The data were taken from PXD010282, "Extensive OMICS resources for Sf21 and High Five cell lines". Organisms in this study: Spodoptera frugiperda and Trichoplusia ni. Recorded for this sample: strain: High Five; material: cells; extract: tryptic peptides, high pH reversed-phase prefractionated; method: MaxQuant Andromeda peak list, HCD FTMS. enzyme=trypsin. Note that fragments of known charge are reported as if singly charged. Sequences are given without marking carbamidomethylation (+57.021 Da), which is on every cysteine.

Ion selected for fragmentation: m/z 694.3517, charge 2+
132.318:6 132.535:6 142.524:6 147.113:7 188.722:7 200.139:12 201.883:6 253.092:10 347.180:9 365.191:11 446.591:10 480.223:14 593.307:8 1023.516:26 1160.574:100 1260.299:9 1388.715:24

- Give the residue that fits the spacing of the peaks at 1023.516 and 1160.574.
  The observed gap, 137.058, agrees with the residue mass of histidine (H), 137.059.

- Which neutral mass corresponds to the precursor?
  Neutral mass: 1386.689 Da; formula: (m/z − 1.00728) × 2.

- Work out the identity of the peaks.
    147.113 y1
  200.139 a2
  253.092 int. HD
  347.180 b3-H2O
  365.191 b3
  480.223 b4
  593.307 b5
  1023.516 y8
  1160.574 y9

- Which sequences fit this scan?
  NIHDLYTQQQK, 99%

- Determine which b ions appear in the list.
  b3, b4 and b5.

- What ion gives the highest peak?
  m/z 1160.574: y9, the last 9 residues (HDLYTQQQK), charge 1+.

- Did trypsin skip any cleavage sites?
  None were missed.

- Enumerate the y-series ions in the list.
  y1, y8 and y9.